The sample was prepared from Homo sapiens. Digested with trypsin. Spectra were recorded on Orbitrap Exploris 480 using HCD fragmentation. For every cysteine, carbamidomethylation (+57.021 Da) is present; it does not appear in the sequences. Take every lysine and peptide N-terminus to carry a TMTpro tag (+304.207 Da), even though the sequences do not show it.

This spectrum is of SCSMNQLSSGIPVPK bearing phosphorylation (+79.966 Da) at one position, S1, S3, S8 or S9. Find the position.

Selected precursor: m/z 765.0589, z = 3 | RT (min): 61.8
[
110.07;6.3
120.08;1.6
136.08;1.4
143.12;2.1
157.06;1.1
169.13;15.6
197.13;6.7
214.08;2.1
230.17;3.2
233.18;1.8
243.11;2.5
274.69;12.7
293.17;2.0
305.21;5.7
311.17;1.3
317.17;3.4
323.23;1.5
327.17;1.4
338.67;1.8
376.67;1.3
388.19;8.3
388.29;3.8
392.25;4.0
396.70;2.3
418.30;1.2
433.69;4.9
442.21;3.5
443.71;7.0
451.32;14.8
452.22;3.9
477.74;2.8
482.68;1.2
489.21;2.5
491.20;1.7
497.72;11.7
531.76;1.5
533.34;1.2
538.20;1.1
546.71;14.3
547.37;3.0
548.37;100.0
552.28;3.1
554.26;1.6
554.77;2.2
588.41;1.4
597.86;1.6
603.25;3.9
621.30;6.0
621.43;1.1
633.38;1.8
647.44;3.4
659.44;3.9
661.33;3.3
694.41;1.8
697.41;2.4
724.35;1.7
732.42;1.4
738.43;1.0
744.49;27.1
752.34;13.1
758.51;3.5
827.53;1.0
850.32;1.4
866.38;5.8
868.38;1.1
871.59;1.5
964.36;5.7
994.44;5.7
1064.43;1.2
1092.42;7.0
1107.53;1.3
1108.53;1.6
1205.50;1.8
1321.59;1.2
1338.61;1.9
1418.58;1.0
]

It is on S3, making the peptide SCS[Phospho]MNQLSSGIPVPK. Fits S3, not S1: b1 at 392.25 and b2 at 552.28. Putting the modification on S3 matches b5 at 964.36, b6 at 1092.42 and b7 at 1205.50; putting it on S8 does not. It is S3, and not S9, that fits b5 at 964.36, b6 at 1092.42 and b7 at 1205.50.

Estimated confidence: confident, 99%
Peak annotations:
548.37	y2
744.49	y4
169.13	internal PV-CO
451.32	y1
752.34	b4-H3PO4
274.69	y2++
1092.42	b6
197.13	internal PV
621.30	b3-H3PO4
866.38	b5-H3PO4
964.36	b5
305.21	whole tag
994.44	b6-H3PO4
392.25	b1
647.44	y3
552.28	b2
243.11	internal NQ
1338.61	b10-H3PO4
1205.50	b7
1108.53	b7-H3PO4 iso1
850.32	b4
1107.53	b7-H3PO4
1064.43	a6
1418.58	b10-H2O